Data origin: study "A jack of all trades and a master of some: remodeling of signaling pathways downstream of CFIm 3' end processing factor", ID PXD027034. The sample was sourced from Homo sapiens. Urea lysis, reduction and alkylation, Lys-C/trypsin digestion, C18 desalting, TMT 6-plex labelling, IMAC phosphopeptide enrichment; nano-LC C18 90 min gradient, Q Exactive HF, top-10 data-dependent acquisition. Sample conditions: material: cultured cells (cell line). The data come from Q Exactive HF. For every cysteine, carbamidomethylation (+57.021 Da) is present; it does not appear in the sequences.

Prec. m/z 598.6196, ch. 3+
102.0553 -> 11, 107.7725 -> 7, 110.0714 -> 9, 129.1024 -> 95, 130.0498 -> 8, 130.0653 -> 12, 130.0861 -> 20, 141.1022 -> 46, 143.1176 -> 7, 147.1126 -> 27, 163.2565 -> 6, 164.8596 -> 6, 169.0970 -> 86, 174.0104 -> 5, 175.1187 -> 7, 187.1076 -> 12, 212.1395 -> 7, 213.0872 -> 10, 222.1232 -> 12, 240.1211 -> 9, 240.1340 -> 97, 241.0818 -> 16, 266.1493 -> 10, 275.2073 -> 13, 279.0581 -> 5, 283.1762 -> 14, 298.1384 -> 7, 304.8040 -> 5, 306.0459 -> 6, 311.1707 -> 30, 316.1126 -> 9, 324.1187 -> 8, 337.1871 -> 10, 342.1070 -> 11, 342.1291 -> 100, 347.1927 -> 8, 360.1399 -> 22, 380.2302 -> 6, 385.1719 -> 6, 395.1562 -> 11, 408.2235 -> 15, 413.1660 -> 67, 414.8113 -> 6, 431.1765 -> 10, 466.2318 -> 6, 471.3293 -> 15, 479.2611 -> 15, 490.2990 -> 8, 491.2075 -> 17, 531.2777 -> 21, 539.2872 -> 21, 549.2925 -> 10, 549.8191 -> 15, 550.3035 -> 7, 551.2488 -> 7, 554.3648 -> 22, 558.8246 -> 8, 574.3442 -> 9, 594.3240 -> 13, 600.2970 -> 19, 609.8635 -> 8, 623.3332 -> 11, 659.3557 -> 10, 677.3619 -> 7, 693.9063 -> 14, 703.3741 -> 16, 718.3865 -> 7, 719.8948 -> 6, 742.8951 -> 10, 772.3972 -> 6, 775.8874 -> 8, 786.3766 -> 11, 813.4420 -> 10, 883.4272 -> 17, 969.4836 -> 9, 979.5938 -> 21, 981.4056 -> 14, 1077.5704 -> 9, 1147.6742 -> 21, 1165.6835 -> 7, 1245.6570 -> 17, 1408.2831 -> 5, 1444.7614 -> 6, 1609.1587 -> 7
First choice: no confident match
Precursor neutral mass: 1792.837 Da